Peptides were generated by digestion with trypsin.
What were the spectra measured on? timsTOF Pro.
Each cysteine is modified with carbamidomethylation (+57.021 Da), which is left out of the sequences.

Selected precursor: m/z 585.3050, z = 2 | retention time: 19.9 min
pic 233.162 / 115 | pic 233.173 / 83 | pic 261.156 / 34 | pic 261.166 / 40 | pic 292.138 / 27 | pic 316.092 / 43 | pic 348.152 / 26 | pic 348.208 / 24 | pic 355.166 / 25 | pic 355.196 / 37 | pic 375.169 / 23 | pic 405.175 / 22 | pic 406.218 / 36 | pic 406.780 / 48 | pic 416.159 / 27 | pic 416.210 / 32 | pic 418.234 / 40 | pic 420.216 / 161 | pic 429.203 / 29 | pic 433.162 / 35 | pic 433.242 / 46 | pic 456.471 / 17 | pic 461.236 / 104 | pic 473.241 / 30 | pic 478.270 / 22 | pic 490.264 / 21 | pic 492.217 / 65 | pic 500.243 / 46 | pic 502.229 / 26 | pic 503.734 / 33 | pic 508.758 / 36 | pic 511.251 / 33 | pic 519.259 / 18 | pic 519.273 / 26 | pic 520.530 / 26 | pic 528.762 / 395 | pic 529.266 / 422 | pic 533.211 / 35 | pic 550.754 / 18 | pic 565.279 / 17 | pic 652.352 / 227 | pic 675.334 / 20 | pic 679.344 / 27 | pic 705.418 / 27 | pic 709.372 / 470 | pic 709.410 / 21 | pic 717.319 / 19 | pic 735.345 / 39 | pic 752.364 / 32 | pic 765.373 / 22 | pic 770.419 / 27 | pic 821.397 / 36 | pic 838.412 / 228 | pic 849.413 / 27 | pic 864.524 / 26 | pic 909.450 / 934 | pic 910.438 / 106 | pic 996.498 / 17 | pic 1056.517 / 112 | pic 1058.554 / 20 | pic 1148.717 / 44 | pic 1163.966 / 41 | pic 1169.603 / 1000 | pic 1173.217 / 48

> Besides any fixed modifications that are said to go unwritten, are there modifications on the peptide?
Modifications to report: none.

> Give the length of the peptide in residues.
Number of residues: 11.

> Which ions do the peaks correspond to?
y4	418.234
y6 +PH	652.352
y7 +G	709.372
y7²⁺	355.196
y8 +E	838.412
y9 +A	909.450
y10 +F	1056.517
y10²⁺	528.762
b2 +LF	261.156
b4 +AE	461.236
b7 +GPH	752.364
y8-NH3	821.397
b5-H2O	500.243
a2	233.162
a4	433.242
precursor	1169.603
int GPH	292.138
int FAE	348.152
int FAEG	405.175
y10²⁺ isotope	529.266

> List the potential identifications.
1. LFAEGPHAATR (high)

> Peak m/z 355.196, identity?
Assignment for m/z 355.196: y7²⁺, i.e. the last 7 residues (GPHAATR), charge 2+.